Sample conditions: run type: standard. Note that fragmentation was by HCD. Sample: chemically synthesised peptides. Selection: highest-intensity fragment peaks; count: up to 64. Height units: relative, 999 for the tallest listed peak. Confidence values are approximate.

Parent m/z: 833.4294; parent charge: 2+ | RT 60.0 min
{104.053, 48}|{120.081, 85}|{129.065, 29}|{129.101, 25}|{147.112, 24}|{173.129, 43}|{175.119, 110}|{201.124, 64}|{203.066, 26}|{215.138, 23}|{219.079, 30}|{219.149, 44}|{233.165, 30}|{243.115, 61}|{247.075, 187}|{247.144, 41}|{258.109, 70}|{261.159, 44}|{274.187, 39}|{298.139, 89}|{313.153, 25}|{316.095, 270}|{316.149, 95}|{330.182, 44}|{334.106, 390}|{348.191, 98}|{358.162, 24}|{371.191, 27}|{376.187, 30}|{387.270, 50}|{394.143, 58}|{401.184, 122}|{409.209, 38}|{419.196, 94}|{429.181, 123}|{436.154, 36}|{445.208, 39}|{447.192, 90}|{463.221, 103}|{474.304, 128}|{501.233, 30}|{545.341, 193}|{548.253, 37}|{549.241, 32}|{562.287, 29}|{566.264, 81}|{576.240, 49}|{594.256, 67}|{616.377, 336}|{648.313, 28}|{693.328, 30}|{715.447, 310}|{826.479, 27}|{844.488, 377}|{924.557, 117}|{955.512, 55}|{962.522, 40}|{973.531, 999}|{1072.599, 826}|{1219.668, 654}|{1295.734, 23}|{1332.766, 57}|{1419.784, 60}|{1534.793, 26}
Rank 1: MDSLFVEEVAASLVR (almost certain)
Mods: none | Error: -0.1 ppm | Precursor neutral mass: 1664.844 Da | Residues the ladder does not order: M1-D2
Assignments: 973.531 [y9]; 1072.599 [y10]; 1219.668 [y11]; 334.106 [b3]; 844.488 [y8]; 616.377 [y6]; 715.447 [y7]; 316.095 [b3-H2O]; 545.341 [y5]; 247.075 [b2]; 474.304 [y4]; 429.181 [b4-H2O]; 175.119 [y1]; 463.221 [internal-DSLF]; 348.191 [internal-SLF]; 316.149 [internal-DSL]; 419.196 [a4]; 447.192 [b4]; 298.139 [internal-DSL-H2O]; 120.081 [immonium F]; 566.264 [a5]; 594.256 [b5]; 201.124 [internal-SL]; 1419.784 [y13]; 955.512 [y9-H2O]; 387.270 [y3]; 104.053 [immonium M]; 261.159 [internal-LF]; 219.149 [internal-FV-CO]; 330.182 [internal-SLF-H2O]; 173.129 [internal-SL-CO]; 247.144 [internal-FV]; 274.187 [y2]; 219.079 [a2]; 693.328 [b6]; 233.165 [internal-LF-CO]; 376.187 [internal-FVE]; 826.479 [y8-H2O]; 371.191 [internal-EVAA]; 203.066 [internal-DS]; 358.162 [internal-VEE]